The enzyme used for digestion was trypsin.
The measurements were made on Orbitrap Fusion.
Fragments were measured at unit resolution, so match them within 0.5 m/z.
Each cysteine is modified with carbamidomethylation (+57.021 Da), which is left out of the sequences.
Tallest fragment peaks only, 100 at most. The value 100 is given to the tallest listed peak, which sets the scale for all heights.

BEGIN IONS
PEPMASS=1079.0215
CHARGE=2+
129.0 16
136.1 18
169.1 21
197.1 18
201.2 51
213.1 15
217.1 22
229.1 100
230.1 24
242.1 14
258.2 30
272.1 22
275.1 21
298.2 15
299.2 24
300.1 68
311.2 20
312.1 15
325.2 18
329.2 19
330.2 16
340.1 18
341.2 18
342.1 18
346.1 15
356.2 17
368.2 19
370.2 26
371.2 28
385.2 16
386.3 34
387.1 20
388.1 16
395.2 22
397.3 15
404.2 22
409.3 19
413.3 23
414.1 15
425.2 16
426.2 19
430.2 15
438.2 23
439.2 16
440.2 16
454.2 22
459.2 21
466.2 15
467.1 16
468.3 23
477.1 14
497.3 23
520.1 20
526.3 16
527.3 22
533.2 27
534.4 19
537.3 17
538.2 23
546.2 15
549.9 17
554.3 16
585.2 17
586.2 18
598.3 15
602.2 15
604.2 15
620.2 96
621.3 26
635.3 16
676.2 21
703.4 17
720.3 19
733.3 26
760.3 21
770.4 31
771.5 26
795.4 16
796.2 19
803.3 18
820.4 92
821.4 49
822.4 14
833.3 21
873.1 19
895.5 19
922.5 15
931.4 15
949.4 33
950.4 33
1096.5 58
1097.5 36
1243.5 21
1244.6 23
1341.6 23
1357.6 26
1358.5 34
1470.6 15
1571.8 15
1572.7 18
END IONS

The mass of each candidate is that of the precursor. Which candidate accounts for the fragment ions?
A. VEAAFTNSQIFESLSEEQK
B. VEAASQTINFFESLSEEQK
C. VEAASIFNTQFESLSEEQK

B: VEAASQTINFFESLSEEQK. Matching b and y ions: 11 for A, 16 for B and 12 for C.

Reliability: 99%
Peak identities: 129.0 -> y1-H2O+; 201.2 -> a2+; 229.1 -> b2+; 258.2 -> y2-NH3+; 272.1 -> a3+; 275.1 -> y2+; 300.1 -> b3+; 371.2 -> b4+; 404.2 -> y3+; 430.2 -> a5+; 533.2 -> y4+; 586.2 -> b6+; 602.2 -> y5-H2O+; 620.2 -> y5+; 621.3 -> y5+ isotope; 733.3 -> y6+; 803.3 -> y7-NH3+; 820.4 -> y7+; 821.4 -> y7+ isotope; 931.4 -> y8-H2O+; 949.4 -> y8+; 1096.5 -> y9+; 1097.5 -> y9+ isotope; 1243.5 -> y10+; 1357.6 -> y11+; 1470.6 -> y12+; 1571.8 -> y13+